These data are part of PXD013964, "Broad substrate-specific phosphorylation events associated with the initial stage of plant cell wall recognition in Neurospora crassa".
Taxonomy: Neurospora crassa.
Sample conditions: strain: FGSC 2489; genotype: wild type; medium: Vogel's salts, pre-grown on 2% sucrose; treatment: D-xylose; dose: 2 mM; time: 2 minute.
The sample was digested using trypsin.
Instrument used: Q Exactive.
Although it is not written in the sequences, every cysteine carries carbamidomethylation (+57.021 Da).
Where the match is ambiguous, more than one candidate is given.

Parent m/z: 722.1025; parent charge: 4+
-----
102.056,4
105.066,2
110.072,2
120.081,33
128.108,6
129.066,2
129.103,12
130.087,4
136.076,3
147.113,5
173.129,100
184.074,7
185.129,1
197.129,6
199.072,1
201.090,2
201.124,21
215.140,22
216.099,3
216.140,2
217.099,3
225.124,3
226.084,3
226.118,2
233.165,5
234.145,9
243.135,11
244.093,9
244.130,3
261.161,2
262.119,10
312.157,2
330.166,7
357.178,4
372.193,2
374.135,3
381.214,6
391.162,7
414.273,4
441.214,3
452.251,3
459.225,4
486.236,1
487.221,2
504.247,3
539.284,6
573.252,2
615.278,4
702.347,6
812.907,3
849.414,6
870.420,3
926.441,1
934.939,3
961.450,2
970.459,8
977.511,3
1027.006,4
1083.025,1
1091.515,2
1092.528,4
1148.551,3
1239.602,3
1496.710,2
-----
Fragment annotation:
147.113: y1
234.145: y2
381.214: y3
452.251: y4
539.284: y5
702.347: y6
849.414: y7
977.511: y8
1092.528: y9
1239.602: y10
1496.710: y12
812.907: y13++
870.420: y14++
934.939: y15++
970.459: y16++
1027.006: y17++
1091.515: y18++
1148.551: y19++
201.124: b2
330.166: b3
129.103: y1-H2O
130.087: y1-NH3
961.450: y16-H2O++
312.157: b3-H2O
173.129: a2
185.129: IA internal
215.140: IE-CO internal
216.099: NE-CO internal
225.124: IE-H2O internal
226.084: NE-H2O internal
233.165: LF-CO internal
243.135: IE internal
244.093: NE internal
244.130: DK internal
261.161: LF internal
262.119: FN internal
357.178: NEI internal
391.162: FNE internal
504.247: ELFN internal
102.056: imm(E)
120.081: imm(F)
136.076: imm(Y)
Leading candidate: SIELFNEIAEDKEQFDKFYSAFSK
Match confidence: high, 99%
Mods: none; Calculated monoisotopic mass: 2884.3807 Da; Precursor error: +0.1 ppm; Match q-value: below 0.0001; Protein's organism: Neurospora crassa; Measured neutral mass: 2884.381 Da